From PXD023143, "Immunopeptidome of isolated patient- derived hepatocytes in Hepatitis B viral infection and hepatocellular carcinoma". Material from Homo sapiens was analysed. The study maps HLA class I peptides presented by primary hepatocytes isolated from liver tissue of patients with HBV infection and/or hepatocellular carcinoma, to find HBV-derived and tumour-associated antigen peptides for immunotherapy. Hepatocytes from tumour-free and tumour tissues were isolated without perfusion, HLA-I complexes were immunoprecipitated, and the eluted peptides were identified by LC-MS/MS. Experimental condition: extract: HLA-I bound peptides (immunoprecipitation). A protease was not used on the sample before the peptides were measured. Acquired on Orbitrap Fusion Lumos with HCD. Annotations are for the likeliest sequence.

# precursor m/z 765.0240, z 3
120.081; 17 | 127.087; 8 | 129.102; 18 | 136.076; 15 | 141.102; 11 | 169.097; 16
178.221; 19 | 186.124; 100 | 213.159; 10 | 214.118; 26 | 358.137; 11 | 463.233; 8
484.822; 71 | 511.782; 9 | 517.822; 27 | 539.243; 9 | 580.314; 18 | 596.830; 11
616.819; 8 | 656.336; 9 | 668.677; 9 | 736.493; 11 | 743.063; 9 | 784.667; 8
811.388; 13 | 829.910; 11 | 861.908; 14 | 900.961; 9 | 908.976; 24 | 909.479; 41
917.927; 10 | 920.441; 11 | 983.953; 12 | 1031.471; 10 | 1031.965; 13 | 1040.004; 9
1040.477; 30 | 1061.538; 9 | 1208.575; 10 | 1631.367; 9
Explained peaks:
580.31	y5+
1061.54	y9+
1208.58	y10+ +M(ox)
811.39	y14++
861.91	y15++ +T
1040.48	y18++ +NDQ
214.12	b2+ +NV
829.91	y15-CH4SO++
1031.47	y18-H2O++
1031.97	y18-NH3++
186.12	a2+
358.14	int(NDQ)
463.23	int(PFFA)
120.08	imm. F
Potential peptides:
#1 NVNDQTNEGIM(ox)HESKPFFAV, probability 0.90
Elemental formula: C99H149N27O34S | Theoretical neutral mass: 2292.0481 Da | Intensity explained: 42% | Backbone bonds with an ion: 6 of 19 | Protein: Carbamoyl-phosphate synthase [ammonia], mitochondrial (CPS1, P31327) | Protein positions: 355-374 | Organism: Homo sapiens | Residues whose order the peaks leave open: N1-V2, N3-Q5, N7-I10, H12-K15, P16-V20